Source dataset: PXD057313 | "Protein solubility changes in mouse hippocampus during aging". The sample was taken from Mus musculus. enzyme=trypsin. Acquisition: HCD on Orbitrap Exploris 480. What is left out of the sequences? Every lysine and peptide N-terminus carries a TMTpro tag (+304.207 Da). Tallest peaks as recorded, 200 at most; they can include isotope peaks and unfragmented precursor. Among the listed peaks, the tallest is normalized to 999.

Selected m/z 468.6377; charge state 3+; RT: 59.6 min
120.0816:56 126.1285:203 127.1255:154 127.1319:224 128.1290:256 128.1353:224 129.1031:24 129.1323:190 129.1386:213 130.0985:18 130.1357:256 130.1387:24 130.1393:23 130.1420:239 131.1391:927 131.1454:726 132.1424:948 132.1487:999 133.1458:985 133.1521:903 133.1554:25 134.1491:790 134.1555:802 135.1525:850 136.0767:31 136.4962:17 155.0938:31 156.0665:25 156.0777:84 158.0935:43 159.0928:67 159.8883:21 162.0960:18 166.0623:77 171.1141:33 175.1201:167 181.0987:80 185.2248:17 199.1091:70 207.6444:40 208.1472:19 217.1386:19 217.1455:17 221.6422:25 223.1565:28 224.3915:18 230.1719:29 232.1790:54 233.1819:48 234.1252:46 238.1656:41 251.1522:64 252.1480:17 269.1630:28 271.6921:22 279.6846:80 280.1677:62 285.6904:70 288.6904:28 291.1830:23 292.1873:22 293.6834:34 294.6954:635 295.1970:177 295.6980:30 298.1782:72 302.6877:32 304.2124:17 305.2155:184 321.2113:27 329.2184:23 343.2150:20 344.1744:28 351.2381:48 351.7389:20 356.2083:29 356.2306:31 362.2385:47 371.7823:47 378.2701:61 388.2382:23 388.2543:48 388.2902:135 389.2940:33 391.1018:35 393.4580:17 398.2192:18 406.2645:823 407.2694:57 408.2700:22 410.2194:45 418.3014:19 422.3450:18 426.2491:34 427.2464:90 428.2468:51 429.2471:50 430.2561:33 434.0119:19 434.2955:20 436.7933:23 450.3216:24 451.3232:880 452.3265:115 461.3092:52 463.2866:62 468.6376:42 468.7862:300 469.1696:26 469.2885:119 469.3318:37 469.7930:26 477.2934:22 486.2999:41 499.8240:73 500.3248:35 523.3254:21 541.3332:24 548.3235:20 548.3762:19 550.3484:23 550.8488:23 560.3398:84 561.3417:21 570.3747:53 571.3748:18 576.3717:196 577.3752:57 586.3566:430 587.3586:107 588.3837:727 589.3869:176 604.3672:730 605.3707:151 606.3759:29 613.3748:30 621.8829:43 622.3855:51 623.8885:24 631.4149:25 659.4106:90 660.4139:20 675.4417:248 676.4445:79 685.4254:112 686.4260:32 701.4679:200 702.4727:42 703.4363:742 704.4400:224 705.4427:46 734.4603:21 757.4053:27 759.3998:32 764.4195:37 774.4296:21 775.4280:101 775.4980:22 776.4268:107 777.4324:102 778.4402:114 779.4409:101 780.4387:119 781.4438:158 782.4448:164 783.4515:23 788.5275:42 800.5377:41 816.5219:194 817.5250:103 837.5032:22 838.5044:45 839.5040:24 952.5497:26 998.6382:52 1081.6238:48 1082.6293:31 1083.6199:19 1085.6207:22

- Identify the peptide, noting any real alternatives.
    TPTVIHK, good, 95%

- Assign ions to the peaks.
  451.3232 → y1
588.3837 → y2
294.6954 → y2++
701.4679 → y3
351.2381 → y3++
800.5377 → y4
998.6382 → y6
499.8240 → y6++
406.2645 → b1
604.3672 → b3
703.4363 → b4
816.5219 → b5
477.2934 → b6++
434.2955 → y1-NH3
570.3747 → y2-H2O
586.3566 → b3-H2O
685.4254 → b4-H2O
378.2701 → a1
576.3717 → a3
675.4417 → a4
788.5275 → a5
468.6376 → parent+++
171.1141 → internal PT-CO
181.0987 → internal PT-H2O
199.1091 → internal PT
223.1565 → internal IH-CO
251.1522 → internal IH
280.1677 → internal PTV-H2O
298.1782 → internal PTV
548.3235 → internal PTVIH
305.2155 → intact tag
126.1285 → tag reporter
127.1255 → tag reporter
127.1319 → tag reporter
128.1290 → tag reporter
128.1353 → tag reporter
129.1323 → tag reporter
129.1386 → tag reporter
130.1357 → tag reporter
130.1387 → tag reporter
130.1393 → tag reporter
130.1420 → tag reporter
131.1391 → tag reporter
131.1454 → tag reporter
132.1424 → tag reporter
132.1487 → tag reporter
133.1458 → tag reporter
133.1521 → tag reporter
133.1554 → tag reporter
134.1491 → tag reporter
134.1555 → tag reporter
135.1525 → tag reporter
295.1970 → y2++ 13C
295.6980 → y2++ 13C2
351.7389 → y3++ 13C
407.2694 → b1 13C
408.2700 → b1 13C2
452.3265 → y1 13C
500.3248 → y6++ 13C
571.3748 → y2-H2O 13C
577.3752 → a3 13C
587.3586 → b3-H2O 13C
589.3869 → y2 13C
605.3707 → b3 13C
606.3759 → b3 13C2
676.4445 → a4 13C
686.4260 → b4-H2O 13C
702.4727 → y3 13C
704.4400 → b4 13C
705.4427 → b4 13C2
817.5250 → b5 13C